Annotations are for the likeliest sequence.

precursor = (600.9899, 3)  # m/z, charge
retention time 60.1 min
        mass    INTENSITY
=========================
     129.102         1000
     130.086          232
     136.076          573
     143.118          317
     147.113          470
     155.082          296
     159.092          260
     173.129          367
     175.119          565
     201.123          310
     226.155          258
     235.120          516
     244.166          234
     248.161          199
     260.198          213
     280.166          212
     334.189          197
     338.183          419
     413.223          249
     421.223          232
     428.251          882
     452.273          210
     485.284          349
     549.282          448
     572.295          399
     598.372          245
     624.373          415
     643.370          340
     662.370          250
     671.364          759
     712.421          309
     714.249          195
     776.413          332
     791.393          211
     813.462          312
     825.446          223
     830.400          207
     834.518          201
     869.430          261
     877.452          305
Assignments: {"y1": 175.119, "y3": 421.223, "y4": 549.282, "y5": 662.370, "y6": 776.413, "y7": 877.452, "b2": 201.123, "b3": 338.183, "b5": 572.295, "b6": 671.364, "b8": 825.446, "b8 2+": 413.223, "y4-CH4SO": 485.284, "y5-CH4SO": 598.372, "y7-CH4SO": 813.462, "a2": 173.129, "a6": 643.370, "internal PHV": 334.189, "internal VTNL": 428.251}
Best hit: SLHPHVPGVTNLQVM(ox)R
Reliability: confident
Error: +0.8 ppm; Explained intensity: 51%; Protein: Plectin (PLEC, Q15149); Observed mass: 1799.948 Da

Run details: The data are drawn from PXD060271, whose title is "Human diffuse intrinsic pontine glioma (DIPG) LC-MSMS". In terms of species, the sample is from Homo sapiens. Digested with trypsin. The peptide ions were fragmented by HCD; the mass spectrometer was Q Exactive HF.